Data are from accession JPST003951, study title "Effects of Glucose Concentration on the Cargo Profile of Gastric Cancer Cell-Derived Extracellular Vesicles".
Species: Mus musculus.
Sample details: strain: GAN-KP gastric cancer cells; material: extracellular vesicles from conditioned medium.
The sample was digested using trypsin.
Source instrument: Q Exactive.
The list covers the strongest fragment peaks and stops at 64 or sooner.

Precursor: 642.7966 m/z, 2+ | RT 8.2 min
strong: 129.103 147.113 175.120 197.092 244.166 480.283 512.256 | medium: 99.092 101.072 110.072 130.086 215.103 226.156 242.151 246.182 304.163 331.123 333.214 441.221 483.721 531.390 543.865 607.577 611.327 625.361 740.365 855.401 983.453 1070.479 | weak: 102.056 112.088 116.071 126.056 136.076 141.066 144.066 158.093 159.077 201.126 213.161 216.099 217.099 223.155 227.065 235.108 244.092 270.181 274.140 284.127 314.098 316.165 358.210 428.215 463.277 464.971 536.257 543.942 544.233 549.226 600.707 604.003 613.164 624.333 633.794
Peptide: (ac)-TASQDEVAHER
Est. probability: 0.99
Other possibilities: none
Modifications: acetylation on the N-terminus
Formula: C51H81N17O22
Cleavages seen: 10 of 10
Protein: C-type lectin domain family 2, member f (Clec2f, F5CSM8)
Protein positions: 2-12
Species: Mus musculus
Neutral mass: 1283.579 Da
Residues the ladder does not order: none
Peak annotations:
ion	m/z
y_1 +R	175.120
y_2 +E	304.163
y_3 +H	441.221
y_4 +A	512.256
y_5 +V	611.327
y_6 +E	740.365
y_7 +D	855.401
y_8 +Q	983.453
y_9 +S	1070.479
b_1 +(ac)-T	144.066
b_2 +A	215.103
y_1-17	158.093
y_8-17^2	483.721
b_2-18	197.092
b_3-18	284.127
a_1	116.071
a_3	274.140
precursor-18^2	633.794
internal SQD	331.123
immonium Q	101.072
immonium E	102.056
immonium H	110.072
immonium R-17	112.088